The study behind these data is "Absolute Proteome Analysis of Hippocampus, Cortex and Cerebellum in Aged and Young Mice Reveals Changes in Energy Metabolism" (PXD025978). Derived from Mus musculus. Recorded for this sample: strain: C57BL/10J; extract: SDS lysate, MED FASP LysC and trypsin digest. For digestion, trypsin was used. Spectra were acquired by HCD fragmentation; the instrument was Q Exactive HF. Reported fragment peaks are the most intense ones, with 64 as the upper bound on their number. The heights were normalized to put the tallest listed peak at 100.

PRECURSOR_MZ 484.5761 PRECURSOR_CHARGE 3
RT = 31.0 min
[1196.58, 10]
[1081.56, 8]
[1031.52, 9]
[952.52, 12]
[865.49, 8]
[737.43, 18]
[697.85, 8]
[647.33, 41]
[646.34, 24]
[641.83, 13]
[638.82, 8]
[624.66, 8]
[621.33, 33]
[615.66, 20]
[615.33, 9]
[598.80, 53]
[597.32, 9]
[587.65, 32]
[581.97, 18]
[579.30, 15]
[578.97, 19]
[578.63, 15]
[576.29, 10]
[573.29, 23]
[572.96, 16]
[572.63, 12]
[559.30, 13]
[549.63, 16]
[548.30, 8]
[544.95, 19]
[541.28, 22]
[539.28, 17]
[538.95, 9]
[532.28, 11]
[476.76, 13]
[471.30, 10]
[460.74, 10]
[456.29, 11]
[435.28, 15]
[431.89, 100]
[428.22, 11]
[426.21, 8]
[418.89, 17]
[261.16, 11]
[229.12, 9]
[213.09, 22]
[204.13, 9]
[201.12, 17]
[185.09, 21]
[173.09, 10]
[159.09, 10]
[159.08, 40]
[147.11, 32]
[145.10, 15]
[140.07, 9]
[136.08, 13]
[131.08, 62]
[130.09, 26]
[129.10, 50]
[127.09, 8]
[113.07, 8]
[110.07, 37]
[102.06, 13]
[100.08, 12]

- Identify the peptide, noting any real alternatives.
  ASPDESQTLRYGK, confident, 99%

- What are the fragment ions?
  y11+++: 431.89
a2: 131.08
y10++: 598.80
y1-H2O: 129.10
y11++: 647.33
b2: 159.08
y1: 147.11
y1-NH3: 130.09
y9++: 541.28
y6: 737.43
y8++: 476.76
Imm-Y: 136.08
Imm-E: 102.06
y8: 952.52
y9-H2O++: 532.28
y10: 1196.58
y2: 204.13
y9: 1081.56
y7: 865.49
y11-NH3++: 638.82